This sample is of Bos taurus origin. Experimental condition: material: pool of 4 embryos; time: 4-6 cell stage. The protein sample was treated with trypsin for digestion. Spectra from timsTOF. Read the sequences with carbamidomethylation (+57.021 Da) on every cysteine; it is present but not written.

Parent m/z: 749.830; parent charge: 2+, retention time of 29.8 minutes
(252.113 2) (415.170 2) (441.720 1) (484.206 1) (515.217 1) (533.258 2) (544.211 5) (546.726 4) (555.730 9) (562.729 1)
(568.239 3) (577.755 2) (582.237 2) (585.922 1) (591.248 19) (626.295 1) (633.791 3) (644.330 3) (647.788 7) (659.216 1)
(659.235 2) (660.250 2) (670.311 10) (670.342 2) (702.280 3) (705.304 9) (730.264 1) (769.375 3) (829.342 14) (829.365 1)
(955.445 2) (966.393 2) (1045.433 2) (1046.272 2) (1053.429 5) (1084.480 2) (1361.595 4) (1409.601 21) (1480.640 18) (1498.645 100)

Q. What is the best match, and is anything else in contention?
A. HGGYEDAVHSGALDA (confidence 99%)

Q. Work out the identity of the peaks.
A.
415.170: b_4
533.258: y_6
544.211: b_5
546.726: b_11-18^2
555.730: b_11^2
582.237: b_12-18^2
591.248: b_12^2
647.788: b_13^2
659.235: b_6
670.311: y_7
702.280: a_7
705.304: b_14^2
730.264: b_7
769.375: y_8
829.342: b_8
955.445: y_10
966.393: b_9
1053.429: b_10
1084.480: y_11
1361.595: y_14
1409.601: b_14
1498.645: prec

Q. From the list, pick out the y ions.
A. y6, y7, y8, y10, y11 and y14.